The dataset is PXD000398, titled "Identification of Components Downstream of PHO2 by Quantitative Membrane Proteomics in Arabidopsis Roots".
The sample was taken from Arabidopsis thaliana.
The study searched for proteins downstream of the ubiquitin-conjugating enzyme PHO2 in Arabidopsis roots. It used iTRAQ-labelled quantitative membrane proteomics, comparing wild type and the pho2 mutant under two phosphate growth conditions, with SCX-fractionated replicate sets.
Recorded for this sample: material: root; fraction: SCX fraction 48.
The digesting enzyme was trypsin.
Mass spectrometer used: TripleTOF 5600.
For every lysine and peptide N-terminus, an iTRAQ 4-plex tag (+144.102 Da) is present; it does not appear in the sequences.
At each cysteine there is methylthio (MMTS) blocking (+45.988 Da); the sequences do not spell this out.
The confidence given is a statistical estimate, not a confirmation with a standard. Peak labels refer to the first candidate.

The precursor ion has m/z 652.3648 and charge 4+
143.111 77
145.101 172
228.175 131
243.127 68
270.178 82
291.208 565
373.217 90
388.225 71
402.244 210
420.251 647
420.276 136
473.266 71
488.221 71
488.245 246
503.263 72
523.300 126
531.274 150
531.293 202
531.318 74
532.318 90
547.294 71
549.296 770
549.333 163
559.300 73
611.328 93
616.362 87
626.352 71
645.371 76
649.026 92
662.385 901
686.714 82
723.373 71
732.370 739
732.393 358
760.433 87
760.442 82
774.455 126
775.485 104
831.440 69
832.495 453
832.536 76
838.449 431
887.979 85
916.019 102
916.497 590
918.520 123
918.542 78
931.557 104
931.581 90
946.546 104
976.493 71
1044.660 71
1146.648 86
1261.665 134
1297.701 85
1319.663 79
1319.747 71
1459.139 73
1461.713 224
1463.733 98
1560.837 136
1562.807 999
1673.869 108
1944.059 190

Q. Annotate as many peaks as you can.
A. 1562.81 b11, 662.39 y4, 549.30 y3, 732.37 b10²⁺, 420.25 y2, 916.50 b14²⁺, 832.50 y6, 838.45 b12²⁺, 488.25 b3, 402.24 y2-H2O, 531.29 y3-H2O, 1261.67 b8, 523.30 b6²⁺, 931.56 y7, 1463.73 b10, 373.22 b2, 1146.65 b7, 887.98 b13²⁺, 760.44 b4, 1044.66 y8, 723.37 b10-H2O²⁺

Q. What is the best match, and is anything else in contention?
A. IDDKWVTDSDVIVGILEEK (prob. 0.99)

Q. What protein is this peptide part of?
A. Glutathione S-transferase DHAR1, mitochondrial (DHAR1, Q9FWR4), residues 65 to 83.

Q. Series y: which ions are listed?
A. y2, y3, y4, y6, y7 and y8.

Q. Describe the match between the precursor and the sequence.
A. Theoretical m/z 652.3627; mass error +3.2 ppm.